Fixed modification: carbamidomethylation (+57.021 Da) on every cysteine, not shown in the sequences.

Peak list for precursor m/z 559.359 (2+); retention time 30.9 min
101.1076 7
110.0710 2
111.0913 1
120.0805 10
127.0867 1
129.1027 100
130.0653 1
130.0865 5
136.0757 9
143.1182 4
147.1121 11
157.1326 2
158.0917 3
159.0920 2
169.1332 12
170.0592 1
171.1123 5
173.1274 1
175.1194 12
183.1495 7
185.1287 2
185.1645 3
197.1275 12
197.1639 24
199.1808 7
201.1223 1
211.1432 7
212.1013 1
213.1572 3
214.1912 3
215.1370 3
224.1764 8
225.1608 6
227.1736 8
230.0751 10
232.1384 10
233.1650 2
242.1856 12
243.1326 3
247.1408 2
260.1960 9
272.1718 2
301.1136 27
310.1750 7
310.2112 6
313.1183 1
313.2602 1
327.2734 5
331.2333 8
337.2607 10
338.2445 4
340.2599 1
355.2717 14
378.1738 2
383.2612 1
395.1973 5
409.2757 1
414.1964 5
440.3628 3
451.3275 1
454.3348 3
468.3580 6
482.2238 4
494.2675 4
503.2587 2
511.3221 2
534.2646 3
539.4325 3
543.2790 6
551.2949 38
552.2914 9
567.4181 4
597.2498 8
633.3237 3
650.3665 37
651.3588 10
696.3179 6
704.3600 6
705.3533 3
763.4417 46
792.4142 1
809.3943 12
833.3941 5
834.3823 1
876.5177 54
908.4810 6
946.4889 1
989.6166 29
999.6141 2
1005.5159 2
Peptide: KLILVGVGYR
Confidence: almost certain
Lower-ranked matches: none close
PTMs: none; Elemental formula: C53H92N14O12; Order taken from the database: G8-Y9
Marked peaks:
876.5177  y8
763.4417  y7
551.2949  y5
650.3665  y6
989.6166  y9
355.2717  b3
175.1194  y1
242.1856  b2
337.2607  b3-H2O
136.0757  imm Y
224.1764  b2-H2O
227.1736  internal LI
199.1808  internal LI-CO
101.1076  a1
225.1608  b2-NH3
468.3580  b4
327.2734  a3
395.1973  y3
567.4181  b5
494.2675  y4
338.2445  b3-NH3
214.1912  a2
440.3628  a4
633.3237  y6-NH3
158.0917  y1-NH3
534.2646  y5-NH3
378.1738  y3-NH3
451.3275  b4-NH3
340.2599  internal LIL
Probably mixed in: IPVLVDGDYK/2 at m/z 559.81, with y1 147.1121, b2 211.1432, y2 310.1750, b3 310.2112, y4 482.2238, y5 597.2498, y6 696.3179

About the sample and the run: The origin of the sample is Arabidopsis thaliana. Recorded for this sample: strain: Col-0; material: seedling nuclei; time: 15-day-old seedlings; medium: MS medium with 1% sucrose; extract: nuclear protein extract. Proteolysis was carried out with trypsin. The mass spectrometer was Q Exactive Plus.